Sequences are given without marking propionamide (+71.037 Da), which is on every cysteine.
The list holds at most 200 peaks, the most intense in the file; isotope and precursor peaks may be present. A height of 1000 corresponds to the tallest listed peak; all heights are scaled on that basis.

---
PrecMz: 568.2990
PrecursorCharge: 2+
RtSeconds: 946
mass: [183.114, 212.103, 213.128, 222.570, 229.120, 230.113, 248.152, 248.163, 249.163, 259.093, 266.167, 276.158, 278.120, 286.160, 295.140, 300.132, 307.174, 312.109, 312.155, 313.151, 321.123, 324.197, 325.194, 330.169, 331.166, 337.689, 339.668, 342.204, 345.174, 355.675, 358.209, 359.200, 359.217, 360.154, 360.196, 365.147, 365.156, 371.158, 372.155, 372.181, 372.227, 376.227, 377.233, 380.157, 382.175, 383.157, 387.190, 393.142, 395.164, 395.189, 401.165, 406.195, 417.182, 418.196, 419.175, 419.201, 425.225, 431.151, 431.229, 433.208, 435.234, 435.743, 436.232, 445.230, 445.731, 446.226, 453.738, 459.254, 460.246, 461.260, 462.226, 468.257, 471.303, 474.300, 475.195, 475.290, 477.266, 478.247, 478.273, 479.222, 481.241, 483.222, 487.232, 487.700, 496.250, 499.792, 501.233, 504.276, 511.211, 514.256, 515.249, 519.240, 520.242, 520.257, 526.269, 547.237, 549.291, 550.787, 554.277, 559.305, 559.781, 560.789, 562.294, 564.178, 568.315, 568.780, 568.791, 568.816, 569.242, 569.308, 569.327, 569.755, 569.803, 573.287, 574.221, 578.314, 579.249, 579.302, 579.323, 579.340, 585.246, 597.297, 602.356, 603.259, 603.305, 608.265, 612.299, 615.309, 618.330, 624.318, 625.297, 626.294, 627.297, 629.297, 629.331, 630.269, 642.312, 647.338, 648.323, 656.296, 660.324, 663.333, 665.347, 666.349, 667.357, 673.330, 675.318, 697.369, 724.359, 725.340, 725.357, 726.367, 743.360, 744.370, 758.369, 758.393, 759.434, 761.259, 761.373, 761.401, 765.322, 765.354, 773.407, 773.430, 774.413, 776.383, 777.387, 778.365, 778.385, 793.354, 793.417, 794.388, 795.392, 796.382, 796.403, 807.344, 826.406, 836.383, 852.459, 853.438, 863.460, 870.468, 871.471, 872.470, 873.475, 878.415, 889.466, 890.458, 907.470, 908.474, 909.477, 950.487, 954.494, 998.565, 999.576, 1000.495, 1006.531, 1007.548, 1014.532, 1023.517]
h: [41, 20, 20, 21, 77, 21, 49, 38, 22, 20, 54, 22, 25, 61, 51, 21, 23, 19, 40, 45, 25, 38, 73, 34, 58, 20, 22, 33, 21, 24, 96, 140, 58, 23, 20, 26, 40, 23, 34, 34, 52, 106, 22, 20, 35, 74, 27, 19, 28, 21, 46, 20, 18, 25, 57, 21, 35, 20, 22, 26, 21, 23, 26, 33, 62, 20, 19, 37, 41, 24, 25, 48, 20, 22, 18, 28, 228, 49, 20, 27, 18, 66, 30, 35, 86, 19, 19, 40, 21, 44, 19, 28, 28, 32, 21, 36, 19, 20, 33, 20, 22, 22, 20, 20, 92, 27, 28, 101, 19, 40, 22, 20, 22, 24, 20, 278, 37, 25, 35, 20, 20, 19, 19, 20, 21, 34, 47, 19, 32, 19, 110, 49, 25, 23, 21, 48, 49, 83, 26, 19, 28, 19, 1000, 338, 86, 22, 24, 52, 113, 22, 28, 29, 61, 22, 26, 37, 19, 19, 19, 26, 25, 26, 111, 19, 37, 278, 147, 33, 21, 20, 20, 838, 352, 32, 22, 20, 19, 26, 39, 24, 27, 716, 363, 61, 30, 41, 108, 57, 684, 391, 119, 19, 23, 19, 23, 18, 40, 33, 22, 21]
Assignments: internal-TQ-H2O = 212.103 | b2 = 229.120 | internal-TQ = 230.113 | y2 = 248.163 | b3-H2O = 324.197 | b3 = 342.204 | y3-H2O = 358.209 | y3-NH3 = 359.200 | internal-STTQ = 418.196 | internal-ESTT = 419.175 | y8-H2O++ = 445.230 | y8-NH3++ = 445.731 | y4-H2O = 459.254 | y4-NH3 = 460.246 | y4 = 477.266 | y4 isotope = 478.273 | prec-NH3++ = 559.781 | y5 = 578.314 | y5 isotope = 579.323 | y6-H2O = 647.338 | y6-NH3 = 648.323 | y6 = 665.347 | y6 isotope = 666.349 | y6 2nd isotope = 667.357 | y7-H2O = 776.383 | y7-H2O isotope = 777.387 | y7-H2O 2nd isotope = 778.385 | y7 = 794.388 | y7 isotope = 795.392 | y8-H2O = 889.466 | y8-NH3 = 890.458 | y8 = 907.470 | y8 isotope = 908.474 | y8 2nd isotope = 909.477 | y9 = 1006.531
Match: EVLESTTQTK
Estimated probability: 0.99
Alternative assignments: -
Mods: none; Molecular formula: C47H82N12O20; Theoretical neutral mass: 1134.5768 Da; Precursor mass error: +5.8 ppm; Explained intensity: 48%; Bond coverage: 7 of 9; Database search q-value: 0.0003; Source protein: Spectrin beta chain, non-erythrocytic 1 (SPTBN1, Q01082); Position in protein: 1363-1372; Protein's organism: Homo sapiens; Precursor neutral mass: 1134.583 Da; Specificity: one end was not made by the enzyme; Stretches of unproven order: T7-Q8, T9-K10

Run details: Source organism: Homo sapiens. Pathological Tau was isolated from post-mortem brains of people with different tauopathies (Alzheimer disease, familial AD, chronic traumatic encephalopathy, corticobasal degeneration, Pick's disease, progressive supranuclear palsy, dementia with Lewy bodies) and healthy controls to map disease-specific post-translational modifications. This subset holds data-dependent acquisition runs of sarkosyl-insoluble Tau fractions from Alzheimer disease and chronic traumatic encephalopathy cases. Sample conditions: material: cerebral cortex; clinical group: Alzheimer disease; extract: sarkosyl-insoluble fraction. Proteins were proteolysed with trypsin. Note that the instrument was timsTOF Pro.